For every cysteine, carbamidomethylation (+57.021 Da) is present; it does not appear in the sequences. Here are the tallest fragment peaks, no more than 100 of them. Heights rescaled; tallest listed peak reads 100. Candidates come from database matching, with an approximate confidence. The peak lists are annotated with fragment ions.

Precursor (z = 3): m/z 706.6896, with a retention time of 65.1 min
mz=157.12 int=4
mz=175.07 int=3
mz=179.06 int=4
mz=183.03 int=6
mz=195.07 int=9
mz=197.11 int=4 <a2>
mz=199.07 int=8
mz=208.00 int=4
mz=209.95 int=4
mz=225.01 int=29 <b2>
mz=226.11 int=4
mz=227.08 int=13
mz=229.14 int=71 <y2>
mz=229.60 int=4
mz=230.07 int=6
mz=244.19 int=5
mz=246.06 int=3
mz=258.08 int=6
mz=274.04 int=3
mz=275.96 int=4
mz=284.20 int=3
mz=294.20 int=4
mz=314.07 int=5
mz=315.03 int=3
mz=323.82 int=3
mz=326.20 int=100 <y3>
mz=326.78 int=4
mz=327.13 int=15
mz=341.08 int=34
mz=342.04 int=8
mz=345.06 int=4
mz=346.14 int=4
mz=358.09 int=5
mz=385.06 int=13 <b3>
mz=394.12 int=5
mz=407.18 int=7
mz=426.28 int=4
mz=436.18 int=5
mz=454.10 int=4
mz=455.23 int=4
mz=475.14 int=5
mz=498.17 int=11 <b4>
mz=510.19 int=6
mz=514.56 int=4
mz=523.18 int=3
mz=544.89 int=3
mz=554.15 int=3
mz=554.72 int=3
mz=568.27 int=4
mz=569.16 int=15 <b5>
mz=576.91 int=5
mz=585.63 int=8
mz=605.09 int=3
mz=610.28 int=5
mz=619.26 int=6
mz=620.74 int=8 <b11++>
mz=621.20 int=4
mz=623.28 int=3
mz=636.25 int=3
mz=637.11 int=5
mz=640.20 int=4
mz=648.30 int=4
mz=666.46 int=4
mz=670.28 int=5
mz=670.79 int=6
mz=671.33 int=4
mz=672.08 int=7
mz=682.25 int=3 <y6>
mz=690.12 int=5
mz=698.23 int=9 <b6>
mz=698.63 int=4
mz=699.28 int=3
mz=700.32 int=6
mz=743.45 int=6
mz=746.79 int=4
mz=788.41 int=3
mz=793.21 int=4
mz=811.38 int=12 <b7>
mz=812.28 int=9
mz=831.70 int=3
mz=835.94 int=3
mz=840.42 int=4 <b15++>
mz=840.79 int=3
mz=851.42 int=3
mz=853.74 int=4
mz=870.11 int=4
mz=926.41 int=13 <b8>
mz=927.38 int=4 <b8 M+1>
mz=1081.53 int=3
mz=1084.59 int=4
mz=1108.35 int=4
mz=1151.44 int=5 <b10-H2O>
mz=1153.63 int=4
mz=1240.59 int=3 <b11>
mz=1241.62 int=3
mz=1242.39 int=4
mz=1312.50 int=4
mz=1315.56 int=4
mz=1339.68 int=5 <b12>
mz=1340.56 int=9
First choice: SHCIAEIDKDAVPENLPPL
Confidence: firm, 99%
Lower-ranked matches: n/a
Modifications: only the fixed ones
Molecular formula: C92H148N24O31S
Monoisotopic mass: 2117.0463 Da
Matched intensity: 42%
Specificity: one end was not made by the enzyme

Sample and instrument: Peptides were produced with trypsin as the protease. Dissociation method: HCD. Fragment m/z values are accurate only to about 0.5.